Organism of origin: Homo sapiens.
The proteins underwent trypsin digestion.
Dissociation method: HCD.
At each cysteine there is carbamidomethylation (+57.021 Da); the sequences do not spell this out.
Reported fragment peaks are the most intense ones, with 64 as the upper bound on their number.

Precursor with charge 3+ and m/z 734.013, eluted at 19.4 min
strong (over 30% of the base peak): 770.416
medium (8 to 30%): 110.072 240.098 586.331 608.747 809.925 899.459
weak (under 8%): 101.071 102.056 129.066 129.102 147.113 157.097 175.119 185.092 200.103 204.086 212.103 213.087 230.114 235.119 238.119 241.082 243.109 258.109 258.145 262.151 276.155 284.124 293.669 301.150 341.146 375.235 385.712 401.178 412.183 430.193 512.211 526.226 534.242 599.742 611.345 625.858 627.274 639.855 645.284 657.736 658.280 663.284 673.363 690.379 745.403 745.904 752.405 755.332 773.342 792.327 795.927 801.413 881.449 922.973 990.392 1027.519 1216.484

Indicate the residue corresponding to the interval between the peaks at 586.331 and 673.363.
The gap equals 87.032 and corresponds to serine (S), which has a residue mass of 87.032.

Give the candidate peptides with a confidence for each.
1. ETAQNTQTGNQQEPSPNLSR | almost certain, 99%

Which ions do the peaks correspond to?
imm Q at 101.071, a1 at 102.056, internal-PS-CO at 157.097, y1 at 175.119, internal-PS at 185.092, internal-AQ at 200.103, internal-PN at 212.103, b2-H2O at 213.087, internal-TQ at 230.114, internal-QE-H2O at 240.098, internal-QN at 243.109, internal-QE at 258.109, y2 at 262.151, b3-H2O at 284.124, y5++ at 293.669, internal-TAQ at 301.150, y3 at 375.235, y7++ at 385.712, internal-QTGN at 401.178, b4-H2O at 412.183, b4 at 430.193, b5-H2O at 526.226, y5 at 586.331, b6-H2O at 627.274, b6 at 645.284, y6 at 673.363, y7-H2O at 752.405, b7-H2O at 755.332, y7 at 770.416, b7 at 773.342, y8-H2O at 881.449, y8 at 899.459, y9 at 1027.519

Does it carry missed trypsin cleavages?
Count: 0.

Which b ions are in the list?
b4, b6 and b7.

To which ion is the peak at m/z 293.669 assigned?
Ion: y5++. m/z: 293.669. Corresponds to the last 5 residues (PNLSR), charge 2+.